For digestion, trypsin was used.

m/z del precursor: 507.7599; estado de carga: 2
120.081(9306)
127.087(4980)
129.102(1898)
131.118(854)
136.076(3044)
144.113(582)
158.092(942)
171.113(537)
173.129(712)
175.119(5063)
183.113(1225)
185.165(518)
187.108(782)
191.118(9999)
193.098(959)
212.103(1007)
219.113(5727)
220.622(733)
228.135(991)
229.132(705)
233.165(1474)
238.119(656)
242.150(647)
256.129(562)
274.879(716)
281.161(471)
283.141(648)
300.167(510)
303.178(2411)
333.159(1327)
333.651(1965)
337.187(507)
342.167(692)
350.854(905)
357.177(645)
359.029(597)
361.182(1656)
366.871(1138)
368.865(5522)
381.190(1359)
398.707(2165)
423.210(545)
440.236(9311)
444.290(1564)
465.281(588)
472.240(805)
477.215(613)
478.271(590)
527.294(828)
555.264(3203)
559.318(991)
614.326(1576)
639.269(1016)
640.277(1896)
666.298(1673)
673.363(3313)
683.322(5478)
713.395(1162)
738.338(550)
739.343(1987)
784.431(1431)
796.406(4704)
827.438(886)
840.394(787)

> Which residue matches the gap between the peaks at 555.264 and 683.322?
The gap is 128.058, which matches glutamine (Q), residue mass 128.059.

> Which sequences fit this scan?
{"AFLQDHGAR": "99%"}

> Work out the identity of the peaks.
120.081,Imm-F
158.092,y(1)-NH3
175.119,y(1)
191.118,a(2)
219.113,b(2)
220.622,y(4)++
229.132,y(2)-NH3
242.150,internal LQ
303.178,y(3)
333.159,y(6)-H2O++
333.651,y(6)-NH3++
342.167,y(6)++
357.177,internal LQD
398.707,y(7)++
423.210,y(4)-NH3
440.236,y(4)
472.240,y(8)++
555.264,y(5)
666.298,y(6)-NH3
683.322,y(6)
796.406,y(7)
840.394,b(8)

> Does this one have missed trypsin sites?
The peptide contains none.